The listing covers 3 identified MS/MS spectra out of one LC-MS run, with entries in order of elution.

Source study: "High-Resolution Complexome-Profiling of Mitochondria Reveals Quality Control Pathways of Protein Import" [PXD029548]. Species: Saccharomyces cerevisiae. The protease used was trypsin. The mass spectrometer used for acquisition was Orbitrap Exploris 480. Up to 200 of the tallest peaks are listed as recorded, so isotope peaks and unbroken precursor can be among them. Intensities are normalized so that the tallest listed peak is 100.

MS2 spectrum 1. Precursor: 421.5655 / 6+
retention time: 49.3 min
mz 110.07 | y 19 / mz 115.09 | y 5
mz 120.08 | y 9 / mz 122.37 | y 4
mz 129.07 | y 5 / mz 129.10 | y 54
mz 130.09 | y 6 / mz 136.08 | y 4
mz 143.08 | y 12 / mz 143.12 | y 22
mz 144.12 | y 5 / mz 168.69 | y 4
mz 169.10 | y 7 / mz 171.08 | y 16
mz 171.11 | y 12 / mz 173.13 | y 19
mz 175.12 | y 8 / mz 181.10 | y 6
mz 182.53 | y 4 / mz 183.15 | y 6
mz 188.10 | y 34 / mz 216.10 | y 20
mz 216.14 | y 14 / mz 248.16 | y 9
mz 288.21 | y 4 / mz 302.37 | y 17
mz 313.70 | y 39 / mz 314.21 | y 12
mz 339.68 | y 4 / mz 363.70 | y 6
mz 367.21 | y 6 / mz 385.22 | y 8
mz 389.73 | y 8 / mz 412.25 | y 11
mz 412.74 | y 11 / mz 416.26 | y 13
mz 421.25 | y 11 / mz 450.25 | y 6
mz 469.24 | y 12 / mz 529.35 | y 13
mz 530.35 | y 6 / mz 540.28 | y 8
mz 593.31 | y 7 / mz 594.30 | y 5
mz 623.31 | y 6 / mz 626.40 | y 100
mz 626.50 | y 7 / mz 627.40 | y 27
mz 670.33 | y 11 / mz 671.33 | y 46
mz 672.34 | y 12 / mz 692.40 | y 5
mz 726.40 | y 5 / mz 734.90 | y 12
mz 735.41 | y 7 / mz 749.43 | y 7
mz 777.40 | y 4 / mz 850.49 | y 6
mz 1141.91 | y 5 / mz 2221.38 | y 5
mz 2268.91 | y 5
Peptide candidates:
#1 DGKPAATTVSKPAEALHTGPPIHTK, probability 90%
Error: +1.9 ppm
Share of listed intensity explained: 19%
Measured neutral mass: 2523.349 Da
Ions assigned: y_1-H2O 129.10 | imm(H) 110.07 | b_5 469.24 | y_14^2 734.90 | y_2 248.16 | y_3 385.22 | b_6 540.28 | y_7 749.43 | y_1-NH3 130.09 | b_7-H2O 623.31 | y_3-H2O 367.21 | y_6 692.40

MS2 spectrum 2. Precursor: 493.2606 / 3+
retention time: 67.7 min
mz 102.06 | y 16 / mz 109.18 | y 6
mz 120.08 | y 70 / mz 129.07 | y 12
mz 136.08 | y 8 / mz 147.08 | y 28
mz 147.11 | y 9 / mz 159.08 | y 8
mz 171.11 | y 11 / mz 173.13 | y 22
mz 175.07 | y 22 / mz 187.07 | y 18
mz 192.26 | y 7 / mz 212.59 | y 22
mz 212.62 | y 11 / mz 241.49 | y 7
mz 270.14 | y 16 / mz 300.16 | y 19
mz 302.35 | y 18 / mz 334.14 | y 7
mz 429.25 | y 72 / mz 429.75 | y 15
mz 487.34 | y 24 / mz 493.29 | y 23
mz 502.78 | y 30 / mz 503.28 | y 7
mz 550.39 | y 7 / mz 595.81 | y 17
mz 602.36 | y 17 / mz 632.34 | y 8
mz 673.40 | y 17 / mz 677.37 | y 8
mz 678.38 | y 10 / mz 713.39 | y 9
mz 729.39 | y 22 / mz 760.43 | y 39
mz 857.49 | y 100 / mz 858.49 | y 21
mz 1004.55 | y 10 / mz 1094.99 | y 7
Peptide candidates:
#1 SSIGEFPSADALRK, probability 99%
Error: +1.8 ppm
Share of listed intensity explained: 74%
Measured neutral mass: 1476.760 Da
Ions assigned: y_8 857.49 | y_8^2 429.25 | imm(F) 120.08 | y_7 760.43 | y_9^2 502.78 | a_2 147.08 | y_4 487.34 | b_2 175.07 | y_8 iso1 858.49 | int(IGE) 300.16 | int(GE) 187.07 | y_11^2 595.81 | y_6 673.40 | y_5 602.36 | imm(E) 102.06 | b_3-H2O 270.14 | y_8^2 iso1 429.75 | int(IG) 171.11 | y_9 1004.55 | y_1 147.11 | int(SA) 159.08 | int(GEF) 334.14 | y_9^2 iso1 503.28

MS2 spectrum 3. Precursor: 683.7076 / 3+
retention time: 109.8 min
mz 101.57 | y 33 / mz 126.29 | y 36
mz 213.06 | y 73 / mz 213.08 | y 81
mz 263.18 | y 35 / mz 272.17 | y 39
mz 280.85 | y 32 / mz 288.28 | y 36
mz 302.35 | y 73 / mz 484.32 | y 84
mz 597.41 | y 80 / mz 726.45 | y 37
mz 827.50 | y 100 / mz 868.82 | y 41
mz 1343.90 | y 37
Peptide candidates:
#1 GKEMSQFLSTLTEIVLPR, probability 90%
Error: +1.6 ppm
Share of listed intensity explained: 42%
Measured neutral mass: 2048.101 Da
Ions assigned: y_7 827.50 | y_4 484.32 | y_5 597.41 | y_2 272.17 | y_6 726.45